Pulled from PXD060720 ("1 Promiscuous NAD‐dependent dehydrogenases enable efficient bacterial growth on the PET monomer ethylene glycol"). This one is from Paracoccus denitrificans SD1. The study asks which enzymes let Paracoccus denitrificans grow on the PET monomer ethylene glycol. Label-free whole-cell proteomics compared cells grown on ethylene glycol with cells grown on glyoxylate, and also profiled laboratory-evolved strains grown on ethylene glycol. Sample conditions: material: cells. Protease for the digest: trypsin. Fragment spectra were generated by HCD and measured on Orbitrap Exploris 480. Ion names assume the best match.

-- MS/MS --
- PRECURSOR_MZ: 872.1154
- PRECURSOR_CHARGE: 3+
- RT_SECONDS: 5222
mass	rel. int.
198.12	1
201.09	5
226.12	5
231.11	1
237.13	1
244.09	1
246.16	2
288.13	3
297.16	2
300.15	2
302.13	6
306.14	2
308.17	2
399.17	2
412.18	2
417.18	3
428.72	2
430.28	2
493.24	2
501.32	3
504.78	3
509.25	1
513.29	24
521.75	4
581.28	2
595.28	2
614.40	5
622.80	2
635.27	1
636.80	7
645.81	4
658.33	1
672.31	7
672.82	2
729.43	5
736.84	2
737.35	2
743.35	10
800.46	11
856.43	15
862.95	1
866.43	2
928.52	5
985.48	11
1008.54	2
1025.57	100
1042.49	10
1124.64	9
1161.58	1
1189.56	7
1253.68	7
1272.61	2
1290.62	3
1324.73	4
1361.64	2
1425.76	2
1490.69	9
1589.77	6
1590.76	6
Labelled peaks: 198.12 PQ-CO internal, 201.09 AE internal, 226.12 PQ internal, 237.13 b(2)+, 246.16 y(2)+, 288.13 GFT-H2O internal, 297.16 PQA internal, 300.15 IEG internal, 302.13 TAE internal, 306.14 GFT internal, 308.17 b(3)+, 412.18 PQAD internal, 428.72 b(8)++, 430.28 y(4)+, 493.24 b(9)++, 501.32 y(5)+, 504.78 y(10)-NH3++, 509.25 b(5)+, 513.29 y(10)++, 521.75 b(10)++, 595.28 b(11)++, 614.40 y(6)+, 636.80 b(12)-H2O++, 645.81 b(12)++, 672.31 b(6)+, 672.82 b(13)-NH3++, 729.43 y(7)+, 736.84 b(14)-H2O++, 737.35 b(14)-NH3++, 743.35 b(7)+, 800.46 y(8)+, 856.43 b(8)+, 866.43 precursor-NH3+++, 928.52 y(9)+, 985.48 b(9)+, 1008.54 y(10)-NH3+, 1025.57 y(10)+, 1042.49 b(10)+, 1124.64 y(11)+, 1189.56 b(11)+, 1253.68 y(12)+, 1272.61 b(12)-H2O+, 1290.62 b(12)+, 1324.73 y(13)+, 1361.64 b(13)+, 1425.76 y(14)+, 1490.69 b(14)+, 1589.77 b(15)+
Match: VHASNYAIEGFTAEVPQADLAALAR (99%)
Formula: C116H180N32O37
Share of listed intensity explained: 94%
Organism: Paracoccus denitrificans
Precursor neutral mass: 2613.324 Da
Stretches of unproven order: V1-H2, S4-N5, A22-L23, A24-R25